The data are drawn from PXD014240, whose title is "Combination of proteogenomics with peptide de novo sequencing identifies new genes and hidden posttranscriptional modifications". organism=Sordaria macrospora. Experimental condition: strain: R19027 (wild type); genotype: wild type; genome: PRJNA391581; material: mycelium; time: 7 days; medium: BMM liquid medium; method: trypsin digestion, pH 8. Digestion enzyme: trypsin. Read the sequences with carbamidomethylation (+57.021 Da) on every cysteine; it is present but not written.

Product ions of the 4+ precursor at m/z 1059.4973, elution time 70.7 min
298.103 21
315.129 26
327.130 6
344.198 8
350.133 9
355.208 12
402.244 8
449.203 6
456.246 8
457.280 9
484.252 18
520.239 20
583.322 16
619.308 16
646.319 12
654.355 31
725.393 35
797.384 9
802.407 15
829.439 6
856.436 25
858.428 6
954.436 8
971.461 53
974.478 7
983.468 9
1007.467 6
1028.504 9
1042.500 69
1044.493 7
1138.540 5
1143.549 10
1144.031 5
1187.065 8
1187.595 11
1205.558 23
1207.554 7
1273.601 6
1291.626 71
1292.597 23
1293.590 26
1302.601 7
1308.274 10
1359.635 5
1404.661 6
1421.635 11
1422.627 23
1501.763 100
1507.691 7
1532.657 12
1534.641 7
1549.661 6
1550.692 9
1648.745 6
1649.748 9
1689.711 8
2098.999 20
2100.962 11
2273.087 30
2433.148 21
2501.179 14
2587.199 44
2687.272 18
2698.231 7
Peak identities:
298.103 → b3-NH3
315.129 → b3
344.198 → int PVF
350.133 → int YAD
355.208 → y3
457.280 → int PVFI
484.252 → y4
583.322 → y5
654.355 → y6
725.393 → y7
856.436 → y8
954.436 → y9-NH3
971.461 → y9
1042.500 → y10
1205.558 → y11
1292.597 → y12
1293.590 → y12 13C
1421.635 → y13
1532.657 → y14-NH3
1648.745 → y15
1649.748 → y15 13C
2587.199 → b23
Best hit: ANEPGTLQYHWSASTEDDKPVFIVQESYADMAAVEAHK
Chance of being right: 90%
Mods: none; Chemical formula: C187H276N48O63S; Theoretical neutral mass: 4233.9590 Da; Precursor error: +0.3 ppm; Cleavages seen: 13 of 37; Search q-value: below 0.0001; Protein match: ABM domain-containing protein (SMACR_08212, A0A8S8ZF44); Residues: 32-69; Precursor neutral mass: 4233.960 Da; Order not fixed by the main ion series: A1-E3, P4-I23, V24-Q25, A36-K38